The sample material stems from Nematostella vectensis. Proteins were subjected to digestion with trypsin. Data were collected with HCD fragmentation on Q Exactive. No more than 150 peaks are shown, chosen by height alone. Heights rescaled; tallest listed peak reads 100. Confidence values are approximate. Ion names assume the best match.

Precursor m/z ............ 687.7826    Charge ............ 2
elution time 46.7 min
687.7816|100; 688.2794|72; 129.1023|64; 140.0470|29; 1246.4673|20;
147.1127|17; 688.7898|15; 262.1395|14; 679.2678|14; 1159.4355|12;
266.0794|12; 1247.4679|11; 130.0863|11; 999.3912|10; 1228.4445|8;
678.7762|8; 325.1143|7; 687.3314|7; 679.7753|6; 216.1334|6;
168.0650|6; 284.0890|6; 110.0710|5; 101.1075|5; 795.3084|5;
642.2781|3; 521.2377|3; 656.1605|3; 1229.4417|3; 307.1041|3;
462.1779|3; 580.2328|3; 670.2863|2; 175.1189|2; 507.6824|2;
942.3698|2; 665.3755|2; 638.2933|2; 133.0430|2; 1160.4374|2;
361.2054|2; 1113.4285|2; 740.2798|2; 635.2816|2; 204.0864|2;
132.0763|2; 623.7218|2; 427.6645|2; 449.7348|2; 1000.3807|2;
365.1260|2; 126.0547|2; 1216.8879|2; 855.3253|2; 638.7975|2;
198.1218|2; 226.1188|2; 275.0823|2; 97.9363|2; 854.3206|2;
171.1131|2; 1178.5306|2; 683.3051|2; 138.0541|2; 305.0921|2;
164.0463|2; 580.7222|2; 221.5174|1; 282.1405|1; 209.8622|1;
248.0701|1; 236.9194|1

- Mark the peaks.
  101.1075 a1+, 129.1023 y1-H2O+, 130.0863 y1-NH3+, 133.0430 immonium C(cam), 147.1127 y1+, 198.1218 b2-H2O+, 216.1334 b2+, 248.0701 internal-SC[Carbamidomethyl], 262.1395 y2+, 275.0823 internal-C[Carbamidomethyl]N, 305.0921 internal-SC[Carbamidomethyl]G, 361.2054 y3+, 365.1260 internal-C[Carbamidomethyl]GF, 427.6645 b7++, 507.6824 b8++, 521.2377 y4+, 623.7218 y10++, 635.2816 y5+, 678.7762 prec-H2O++, 679.2678 prec-NH3++, 679.7753 prec-NH3++ isotope, 687.7816 prec++, 688.2794 prec++ isotope, 740.2798 b6+, 795.3084 y6+, 854.3206 b7+, 855.3253 b7+ isotope, 942.3698 y7+, 999.3912 y8+, 1113.4285 b9+, 1159.4355 y9+, 1160.4374 y9+ isotope, 1228.4445 b10+, 1229.4417 b10+ isotope, 1246.4673 y10+, 1247.4679 y10+ isotope

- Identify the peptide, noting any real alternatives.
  {"KSC[Carbamidomethyl]GFC[Carbamidomethyl]NC[Carbamidomethyl]VDK": "99%"}

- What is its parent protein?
  ShKT domain-containing protein (NEMVEDRAFT_v1g238243, A7RH73), residues 59 to 69.